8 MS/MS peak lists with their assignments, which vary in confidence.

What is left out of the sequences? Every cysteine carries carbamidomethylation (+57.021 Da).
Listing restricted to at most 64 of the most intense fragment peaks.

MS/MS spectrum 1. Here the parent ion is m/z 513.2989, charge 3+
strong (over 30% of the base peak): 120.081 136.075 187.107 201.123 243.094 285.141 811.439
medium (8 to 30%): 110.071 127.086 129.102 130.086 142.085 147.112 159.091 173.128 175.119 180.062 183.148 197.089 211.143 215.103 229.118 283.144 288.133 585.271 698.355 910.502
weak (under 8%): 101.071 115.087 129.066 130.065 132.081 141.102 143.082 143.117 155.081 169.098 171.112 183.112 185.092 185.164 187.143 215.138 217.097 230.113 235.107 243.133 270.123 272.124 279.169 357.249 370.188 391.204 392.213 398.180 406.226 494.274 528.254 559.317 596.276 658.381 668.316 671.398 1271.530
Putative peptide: not identified

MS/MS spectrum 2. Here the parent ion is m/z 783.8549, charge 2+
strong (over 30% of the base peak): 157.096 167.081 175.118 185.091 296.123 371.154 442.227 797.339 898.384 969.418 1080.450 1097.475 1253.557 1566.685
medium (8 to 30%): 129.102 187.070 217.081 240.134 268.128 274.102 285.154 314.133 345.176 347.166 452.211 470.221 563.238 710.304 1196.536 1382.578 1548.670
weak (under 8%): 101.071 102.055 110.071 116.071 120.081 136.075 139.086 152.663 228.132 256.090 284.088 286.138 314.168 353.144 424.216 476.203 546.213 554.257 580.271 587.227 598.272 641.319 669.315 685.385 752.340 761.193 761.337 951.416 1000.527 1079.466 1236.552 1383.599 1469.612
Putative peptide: PSEGVQATSFSEGDR [99%]
Formula: C64H99N19O27 | Error: -0.3 ppm | Order taken from the database: P1-S2, G13-D14
What each peak is:
* 101.071 = imm Q
* 102.055 = imm E
* 120.081 = imm F
* 157.096 = a2+
* 167.081 = b2-H2O+
* 175.118 = y1+
* 185.091 = b2+
* 187.070 = internal EG
* 217.081 = internal SE
* 228.132 = internal VQ
* 256.090 = internal SEG-H2O
* 274.102 = internal SEG
* 285.154 = internal GVQ
* 286.138 = a3+
* 296.123 = b3-H2O+
* 314.133 = b3+
* 347.166 = y3+
* 353.144 = b4-H2O+
* 371.154 = b4+
* 442.227 = a5+
* 452.211 = b5-H2O+
* 470.221 = b5+
* 476.203 = y4+
* 546.213 = y5-NH3+
* 563.238 = y5+
* 580.271 = b6-H2O+
* 598.272 = b6+
* 641.319 = a7+
* 669.315 = b7+
* 710.304 = y6+
* 797.339 = y7+
* 898.384 = y8+
* 951.416 = y9-H2O+
* 969.418 = y9+
* 1079.466 = y10-H2O+
* 1080.450 = y10-NH3+
* 1097.475 = y10+
* 1196.536 = y11+
* 1236.552 = y12-NH3+
* 1253.557 = y12+
* 1566.685 = prec+

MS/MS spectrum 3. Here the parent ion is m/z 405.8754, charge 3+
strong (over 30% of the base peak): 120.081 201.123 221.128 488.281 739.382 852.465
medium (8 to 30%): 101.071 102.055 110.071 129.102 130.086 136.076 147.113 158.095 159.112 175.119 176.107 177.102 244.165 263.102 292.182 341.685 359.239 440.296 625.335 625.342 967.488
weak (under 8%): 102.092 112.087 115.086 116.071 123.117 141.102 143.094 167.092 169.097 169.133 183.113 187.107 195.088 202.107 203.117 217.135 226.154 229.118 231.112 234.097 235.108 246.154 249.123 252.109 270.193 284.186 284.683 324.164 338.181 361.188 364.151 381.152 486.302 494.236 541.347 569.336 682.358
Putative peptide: TFDLGGHELAR [99%]
Formula: C53H82N16O17 | Error: -0.0 ppm | Order taken from the database: T1-F2
What each peak is:
* 102.055 = imm E
* 110.071 = imm H
* 112.087 = imm R-NH3
* 120.081 = imm F
* 158.095 = y1-NH3+
* 167.092 = internal GH-CO
* 175.119 = y1+
* 195.088 = internal GH
* 201.123 = internal DL-CO
* 221.128 = a2+
* 229.118 = internal DL
* 231.112 = b2-H2O+
* 235.108 = internal FD-CO
* 246.154 = y2+
* 249.123 = b2+
* 252.109 = internal GGH
* 263.102 = internal FD
* 341.685 = y6++
* 359.239 = y3+
* 361.188 = y7-H2O++
* 364.151 = b3+
* 381.152 = internal GGHE
* 488.281 = y4+
* 625.342 = y5+
* 682.358 = y6+
* 739.382 = y7+
* 852.465 = y8+
* 967.488 = y9+

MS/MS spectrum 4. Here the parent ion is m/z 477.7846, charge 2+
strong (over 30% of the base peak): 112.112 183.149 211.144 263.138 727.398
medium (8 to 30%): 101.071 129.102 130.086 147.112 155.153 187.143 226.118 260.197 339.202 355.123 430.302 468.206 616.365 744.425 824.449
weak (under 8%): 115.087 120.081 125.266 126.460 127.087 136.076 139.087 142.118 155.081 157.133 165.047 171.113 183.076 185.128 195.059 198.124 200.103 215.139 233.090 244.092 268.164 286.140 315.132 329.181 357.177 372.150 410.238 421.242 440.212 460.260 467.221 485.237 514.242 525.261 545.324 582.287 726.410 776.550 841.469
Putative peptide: no peptide assigned

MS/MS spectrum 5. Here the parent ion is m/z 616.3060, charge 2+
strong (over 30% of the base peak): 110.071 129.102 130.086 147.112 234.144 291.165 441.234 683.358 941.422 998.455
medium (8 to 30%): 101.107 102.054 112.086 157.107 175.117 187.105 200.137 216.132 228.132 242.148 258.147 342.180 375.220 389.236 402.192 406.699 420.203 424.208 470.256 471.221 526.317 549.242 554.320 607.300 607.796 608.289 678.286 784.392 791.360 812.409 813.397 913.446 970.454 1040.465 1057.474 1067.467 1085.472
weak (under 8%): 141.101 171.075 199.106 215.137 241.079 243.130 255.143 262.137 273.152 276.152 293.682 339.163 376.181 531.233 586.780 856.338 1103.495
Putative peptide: RFHIEEEGSK [99%]
Formula: C53H82N16O18 | Error: -1.5 ppm | Order taken from the database: R1-H3
What each peak is:
* 101.107 = imm K
* 102.054 = imm E
* 110.071 = imm H
* 112.086 = imm R-NH3
* 129.102 = y1-H2O+
* 130.086 = y1-NH3+
* 147.112 = y1+
* 215.137 = internal IE-CO
* 216.132 = y2-H2O+
* 234.144 = y2+
* 243.130 = internal IE
* 273.152 = y3-H2O+
* 291.165 = y3+
* 342.180 = b5++
* 402.192 = y4-H2O+
* 406.699 = b6++
* 420.203 = y4+
* 424.208 = b3-NH3+
* 441.234 = b3+
* 471.221 = b7++
* 526.317 = a4+
* 531.233 = y5-H2O+
* 549.242 = y5+
* 554.320 = b4+
* 607.300 = prec-H2O++
* 607.796 = prec-NH3++
* 678.286 = y6+
* 683.358 = b5+
* 791.360 = y7+
* 812.409 = b6+
* 913.446 = a7+
* 941.422 = b7+
* 998.455 = b8+
* 1057.474 = y9-H2O+
* 1067.467 = b9-H2O+
* 1085.472 = b9+

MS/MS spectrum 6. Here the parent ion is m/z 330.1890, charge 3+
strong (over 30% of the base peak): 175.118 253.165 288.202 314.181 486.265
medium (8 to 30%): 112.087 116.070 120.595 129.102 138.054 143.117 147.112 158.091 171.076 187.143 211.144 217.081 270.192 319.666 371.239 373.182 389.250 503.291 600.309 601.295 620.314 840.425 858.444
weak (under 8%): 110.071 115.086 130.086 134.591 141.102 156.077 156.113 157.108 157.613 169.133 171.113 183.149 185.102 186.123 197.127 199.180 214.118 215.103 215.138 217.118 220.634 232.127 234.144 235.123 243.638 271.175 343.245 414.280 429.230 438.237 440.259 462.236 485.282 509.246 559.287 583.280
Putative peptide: not identified

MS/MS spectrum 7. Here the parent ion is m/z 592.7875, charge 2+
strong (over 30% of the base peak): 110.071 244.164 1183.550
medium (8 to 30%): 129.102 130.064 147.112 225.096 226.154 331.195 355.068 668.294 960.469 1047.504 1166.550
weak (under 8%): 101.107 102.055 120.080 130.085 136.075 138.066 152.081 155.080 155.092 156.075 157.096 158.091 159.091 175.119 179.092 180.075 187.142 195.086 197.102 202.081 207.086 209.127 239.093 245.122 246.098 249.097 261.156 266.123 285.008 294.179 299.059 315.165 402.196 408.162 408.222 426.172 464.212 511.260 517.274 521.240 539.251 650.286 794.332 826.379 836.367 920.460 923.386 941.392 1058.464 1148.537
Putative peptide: HSTNLN[+0.9840]WSPK [85%] / HSTN[+0.9840]LNWSPK [15%]
Formula: C52H77N15O17 | Error: -1.5 ppm | Order taken from the database: T3-N6
What each peak is, assuming the first:
* 101.107 = imm K
* 110.071 = imm H
* 129.102 = y1-H2O+
* 130.085 = y1-NH3+
* 147.112 = y1+
* 159.091 = imm W
* 197.102 = a2+
* 207.086 = b2-H2O+
* 225.096 = b2+
* 226.154 = y2-H2O+
* 244.164 = y2+
* 331.195 = y3+
* 517.274 = y4+
* 650.286 = b6-H2O+
* 668.294 = b6+
* 836.367 = b7-H2O+
* 923.386 = b8-H2O+
* 960.469 = y8+
* 1047.504 = y9+

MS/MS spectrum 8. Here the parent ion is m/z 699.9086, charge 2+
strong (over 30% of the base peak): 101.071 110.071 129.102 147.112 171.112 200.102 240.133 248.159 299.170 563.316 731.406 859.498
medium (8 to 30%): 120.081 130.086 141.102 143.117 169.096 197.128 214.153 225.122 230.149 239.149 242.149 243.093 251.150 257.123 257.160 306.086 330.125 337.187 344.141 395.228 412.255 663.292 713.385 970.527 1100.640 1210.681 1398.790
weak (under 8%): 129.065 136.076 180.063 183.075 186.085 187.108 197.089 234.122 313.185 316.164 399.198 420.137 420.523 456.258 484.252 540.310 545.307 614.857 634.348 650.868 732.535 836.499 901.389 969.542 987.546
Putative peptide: no reliable match

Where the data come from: Taxon: Saccharomycopsis capsularis. The study asks whether the tRNA-Leu(CAG) gene retained in Saccharomycopsis yeasts takes part in translation of CUG codons, which are normally read as serine. This dataset holds proteomics of S. capsularis strain CBS5638 grown vegetatively, with peptide fractions and a whole cell lysate analysed to check whether CUG sites are translated as Ser or Leu. Cells scraped from YPD agar; Preomics iST lysis, LysC/trypsin digestion, with or without iST column fractionation; C18 nanoLC (60 or 180 min gradient) on Q Exactive, data-dependent top-12 HCD. Proteolytic enzyme: trypsin. Measured on Q Exactive. Where isotope peaks gave a fragment's charge, it was converted to its singly charged m/z.